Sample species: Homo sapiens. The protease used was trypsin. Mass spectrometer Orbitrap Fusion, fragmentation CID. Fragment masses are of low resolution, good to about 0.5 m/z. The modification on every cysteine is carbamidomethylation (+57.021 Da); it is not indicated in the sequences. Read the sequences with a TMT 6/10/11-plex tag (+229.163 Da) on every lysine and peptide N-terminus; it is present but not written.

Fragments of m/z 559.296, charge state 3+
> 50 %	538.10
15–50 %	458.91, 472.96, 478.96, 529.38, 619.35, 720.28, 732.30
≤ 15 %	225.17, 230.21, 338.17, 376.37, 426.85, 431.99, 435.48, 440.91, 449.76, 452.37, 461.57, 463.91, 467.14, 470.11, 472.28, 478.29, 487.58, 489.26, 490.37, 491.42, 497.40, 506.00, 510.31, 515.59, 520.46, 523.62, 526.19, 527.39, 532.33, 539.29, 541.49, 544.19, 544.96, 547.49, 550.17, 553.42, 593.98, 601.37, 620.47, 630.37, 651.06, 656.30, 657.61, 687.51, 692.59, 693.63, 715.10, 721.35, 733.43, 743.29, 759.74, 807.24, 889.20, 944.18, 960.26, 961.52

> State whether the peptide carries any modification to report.
Yes. The peptide carries the following: oxidation on M2.

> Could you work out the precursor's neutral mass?
Mass (neutral) 1674.866 Da, computed as (m/z − 1.00728) × 3.

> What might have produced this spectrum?
DM[Oxidation]LDSHLENK
Estimated confidence: secure, 99%

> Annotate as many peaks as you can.
y1 (376.37), y5²⁺ (435.48), b6-H2O²⁺ (463.91), y2-H2O (472.28), b6²⁺ (472.96), y6²⁺ (478.96), y2 (490.37), y2 13C (491.42), b7²⁺ (529.38), b8²⁺ (593.98), y3-H2O (601.37), y3 (619.35), y3 13C (620.47), b9²⁺ (651.06), b4 (720.28), b4 13C (721.35), y4 (732.30), y4 13C (733.43), b5 (807.24)

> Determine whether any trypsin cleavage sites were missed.
Missed cleavages: none.

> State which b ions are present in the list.
b4, b5, b6, b7, b8 and b9.